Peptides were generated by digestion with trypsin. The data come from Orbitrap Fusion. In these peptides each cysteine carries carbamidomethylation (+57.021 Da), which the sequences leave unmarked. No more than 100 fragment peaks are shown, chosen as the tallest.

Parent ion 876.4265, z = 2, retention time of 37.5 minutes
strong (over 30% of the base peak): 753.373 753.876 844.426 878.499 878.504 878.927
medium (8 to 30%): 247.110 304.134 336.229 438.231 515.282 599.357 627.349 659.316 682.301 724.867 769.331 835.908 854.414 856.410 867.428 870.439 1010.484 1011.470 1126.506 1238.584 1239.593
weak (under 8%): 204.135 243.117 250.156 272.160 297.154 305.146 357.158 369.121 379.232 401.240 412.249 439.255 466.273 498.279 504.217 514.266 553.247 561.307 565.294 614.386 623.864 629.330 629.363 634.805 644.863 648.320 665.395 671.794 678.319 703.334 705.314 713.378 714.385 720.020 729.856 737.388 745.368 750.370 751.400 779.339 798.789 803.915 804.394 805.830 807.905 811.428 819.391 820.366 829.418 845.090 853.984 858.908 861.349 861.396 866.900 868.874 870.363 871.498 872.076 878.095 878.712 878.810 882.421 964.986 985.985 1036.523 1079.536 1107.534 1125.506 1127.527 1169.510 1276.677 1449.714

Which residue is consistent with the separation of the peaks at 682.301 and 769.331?
The gap is 87.030, which matches serine (S), residue mass 87.032.

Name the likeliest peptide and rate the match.
M(+15.99)VGPIIDQLSDEYAGK
ID confidence: 0.99
Other contenders: nothing close

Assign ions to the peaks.
- y2, 204.135
- y4, 438.231
- y6, 682.301
- y7, 769.331
- y8, 882.421
- y9, 1010.484
- y10, 1125.506
- y11, 1238.584
- y13^2, 724.867
- y14^2, 753.373
- b2, 247.110
- b3, 304.134
- b5, 514.266
- b6, 627.349
- b8, 870.439
- a6, 599.357
- parent-64^2, 844.426
- parent-18^2, 867.428
- internal PIID, 439.255
- y14^2+i, 753.876
- y11+i, 1239.593

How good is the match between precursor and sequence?
theoretical_mz=876.4297; error=-3.6 ppm.